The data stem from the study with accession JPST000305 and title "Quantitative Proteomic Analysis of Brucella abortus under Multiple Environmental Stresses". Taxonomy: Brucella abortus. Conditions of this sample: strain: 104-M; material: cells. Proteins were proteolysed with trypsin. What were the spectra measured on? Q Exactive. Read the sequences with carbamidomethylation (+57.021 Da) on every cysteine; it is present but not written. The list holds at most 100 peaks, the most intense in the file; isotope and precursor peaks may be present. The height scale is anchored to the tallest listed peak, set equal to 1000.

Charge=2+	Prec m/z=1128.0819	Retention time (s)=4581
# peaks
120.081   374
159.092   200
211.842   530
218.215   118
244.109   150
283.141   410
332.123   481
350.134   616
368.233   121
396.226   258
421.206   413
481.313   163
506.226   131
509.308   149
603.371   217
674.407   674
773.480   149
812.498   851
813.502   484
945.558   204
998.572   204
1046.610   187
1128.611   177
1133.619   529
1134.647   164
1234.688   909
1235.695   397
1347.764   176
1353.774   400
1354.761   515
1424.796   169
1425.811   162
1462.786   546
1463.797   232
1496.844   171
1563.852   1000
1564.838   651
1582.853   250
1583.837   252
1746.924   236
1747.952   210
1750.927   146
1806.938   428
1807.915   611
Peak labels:
* 603.371 = y5
* 674.407 = y6 +A
* 773.480 = y7 +V
* 945.558 = y9 +TA
* 1046.610 = y10 +T
* 1133.619 = y11 +S
* 1234.688 = y12 +T
* 1347.764 = y13 +I
* 1462.786 = y14 +D
* 1563.852 = y15 +T
* 1806.938 = y17 +GW
* 350.134 = b3 +FSD
* 506.226 = b5 +VG
* 332.123 = b3-18
* 244.109 = int(GW)
* 120.081 = F immonium
* 159.092 = W immonium
* 1235.695 = y12 13C
* 1463.797 = y14 13C
ID: FSDVGWTDITSTTAVATEILK (prob. 0.99)
Elemental formula: C101H159N23O35
Calculated monoisotopic mass: 2254.1369 Da
Precursor error: +5.5 ppm
Explained intensity: 49%
Bond coverage: 13 of 20
Order taken from the database: F1-D3, T13-A14, T17-K21
Probable second peptide in the scan: LPGGAIYSAAGANLWPAATAILR [z=2] - b5 396.226, b6 509.308, y8 812.498, y9 998.572, y14 1424.796